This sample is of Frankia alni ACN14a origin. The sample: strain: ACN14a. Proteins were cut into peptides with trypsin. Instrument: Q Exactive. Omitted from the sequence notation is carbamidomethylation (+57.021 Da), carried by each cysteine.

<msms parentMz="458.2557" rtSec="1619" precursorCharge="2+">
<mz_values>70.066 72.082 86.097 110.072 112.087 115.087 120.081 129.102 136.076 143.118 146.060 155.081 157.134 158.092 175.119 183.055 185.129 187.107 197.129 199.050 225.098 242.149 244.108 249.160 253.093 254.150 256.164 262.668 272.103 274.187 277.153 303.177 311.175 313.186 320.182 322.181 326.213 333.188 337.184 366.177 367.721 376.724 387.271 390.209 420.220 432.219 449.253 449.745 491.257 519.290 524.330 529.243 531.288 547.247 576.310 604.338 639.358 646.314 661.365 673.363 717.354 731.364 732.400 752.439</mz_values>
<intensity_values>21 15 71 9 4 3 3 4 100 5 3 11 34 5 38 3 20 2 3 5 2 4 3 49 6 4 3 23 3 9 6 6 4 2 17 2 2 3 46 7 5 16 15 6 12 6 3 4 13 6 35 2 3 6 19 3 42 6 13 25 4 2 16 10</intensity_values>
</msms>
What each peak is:
immonium V: 72.082
immonium L/I: 86.097
immonium H: 110.072
immonium R-NH3: 112.087
immonium Y: 136.076
y1-NH3: 158.092
y1: 175.119
int(DH-CO): 225.098
a2: 249.160
int(DH): 253.093
y4++: 262.668
y2: 274.187
b2: 277.153
y5-H2O++: 311.175
y5++: 320.182
int(LDH): 366.177
y6-H2O++: 367.721
y6++: 376.724
y3: 387.271
precursor-H2O++: 449.253
precursor-NH3++: 449.745
y4: 524.330
b4: 529.243
y5: 639.358
y6: 752.439
Candidates:
1) YLDHLVR [almost certain, 99%]
Formula: C42H66N12O11; Mass error: -0.6 ppm; Intensity explained: 60%; Taxon: Frankia alni; Order not fixed by the main ion series: none
Probably co-isolated: ALAGLTGSAR/2 at m/z 458.76, with b2 185.129, b3 256.164, b4 313.186, y3 333.188, y4 390.209, y5 491.257, y6 604.338, y7 661.365, y8 732.400